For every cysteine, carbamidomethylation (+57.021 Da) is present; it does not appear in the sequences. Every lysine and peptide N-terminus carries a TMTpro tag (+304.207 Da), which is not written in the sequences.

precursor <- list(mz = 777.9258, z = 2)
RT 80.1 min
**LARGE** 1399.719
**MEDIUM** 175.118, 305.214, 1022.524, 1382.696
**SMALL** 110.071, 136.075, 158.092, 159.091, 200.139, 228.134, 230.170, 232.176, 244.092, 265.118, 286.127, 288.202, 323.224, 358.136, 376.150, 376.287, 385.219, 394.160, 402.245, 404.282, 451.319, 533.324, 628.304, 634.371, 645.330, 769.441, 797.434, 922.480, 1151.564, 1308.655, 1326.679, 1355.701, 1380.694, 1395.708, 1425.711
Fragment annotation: 175.118 = y1 +R, 288.202 = y2 +L, 402.245 = y3 +N, 645.330 = y5 +NE, 1022.524 = y8 +TYL, 1151.564 = y9 +E, 404.282 = b1 +V, 533.324 = b2 +E, 634.371 = b3 +T, 797.434 = b4 +Y, 158.092 = y1-NH3, 385.219 = y3-NH3, 628.304 = y5-NH3, 376.287 = a1, 769.441 = a4, 358.136 = internal-NEN, 376.150 = internal-ETY-H2O, 394.160 = internal-ETY, 136.075 = immonium Y, 305.214 = whole tag
Interpretation: VETYLNENLR
Probability correct: 99%
PTMs: only the fixed ones
Theoretical neutral mass: 1553.8374 Da
Precursor mass error: -0.2 ppm
Intensity explained: 47%
Taxon: Mus musculus
Observed mass: 1553.837 Da

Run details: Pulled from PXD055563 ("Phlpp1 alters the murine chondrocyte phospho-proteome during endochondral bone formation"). Species sampled: Mus musculus. Experimental condition: material: chondrocytes; extract: total protein (unenriched); fraction: 12. Cleaved with trypsin. Instrument for these spectra: Orbitrap Fusion Lumos.